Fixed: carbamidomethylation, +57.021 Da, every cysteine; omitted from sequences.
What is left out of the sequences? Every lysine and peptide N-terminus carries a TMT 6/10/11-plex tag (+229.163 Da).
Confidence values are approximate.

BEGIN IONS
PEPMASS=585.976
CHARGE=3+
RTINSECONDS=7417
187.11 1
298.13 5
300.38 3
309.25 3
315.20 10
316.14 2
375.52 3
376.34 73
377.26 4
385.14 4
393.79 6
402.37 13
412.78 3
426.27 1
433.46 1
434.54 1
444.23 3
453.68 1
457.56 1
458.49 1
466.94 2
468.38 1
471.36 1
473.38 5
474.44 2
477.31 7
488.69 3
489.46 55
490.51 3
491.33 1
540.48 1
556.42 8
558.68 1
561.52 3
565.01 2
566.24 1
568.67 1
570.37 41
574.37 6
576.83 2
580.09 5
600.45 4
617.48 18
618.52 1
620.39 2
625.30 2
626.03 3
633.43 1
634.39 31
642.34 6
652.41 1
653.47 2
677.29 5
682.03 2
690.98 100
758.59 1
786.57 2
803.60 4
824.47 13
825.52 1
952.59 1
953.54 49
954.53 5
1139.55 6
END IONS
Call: M[Oxidation]NEGFEWQLK
Confidence in the match: near certain, 99%
Calculated mass: 1754.9067 Da
Share of listed intensity explained: 64%
Bond coverage: 8 of 9
From protein: Dual specificity protein phosphatase 12 (DUSP12, Q9UNI6)
Protein positions: 154-163
Measured neutral mass: 1754.906 Da
Matched peaks:
376.34	y1 +K
489.46	y2 +L
617.48	y3 +Q
309.25	y3(2+)
803.60	y4 +W
402.37	y4(2+)
466.94	y5(2+) +E
377.26	b1 +M[Oxidation]
620.39	b3 +NE
677.29	b4 +G
824.47	b5 +F
412.78	b5(2+)
953.54	b6 +E
477.31	b6(2+)
1139.55	b7 +W
570.37	b7(2+)
634.39	b8(2+) +Q
600.45	y3-NH3
473.38	b2-H2O
580.09	prec-H2O(3+)
474.44	b2-H2O+i
490.51	y2+i
618.52	y3+i
825.52	b5+i
954.53	b6+i

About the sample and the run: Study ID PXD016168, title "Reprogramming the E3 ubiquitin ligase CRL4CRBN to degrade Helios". The specimen is from Homo sapiens. Conditions of this sample: run type: fraction series; strain: Jurkat; material: cells; health: T-cell acute lymphoblastic leukemia cell line; time: 4 hours; tmt channels: vehicle (DMSO) x3, ALV1 1 µM, ALV2 1 µM; fraction: 15. The protease used was trypsin. Spectra from Orbitrap Fusion Lumos, fragmentation method CID. Fragment m/z values are accurate only to about 0.5.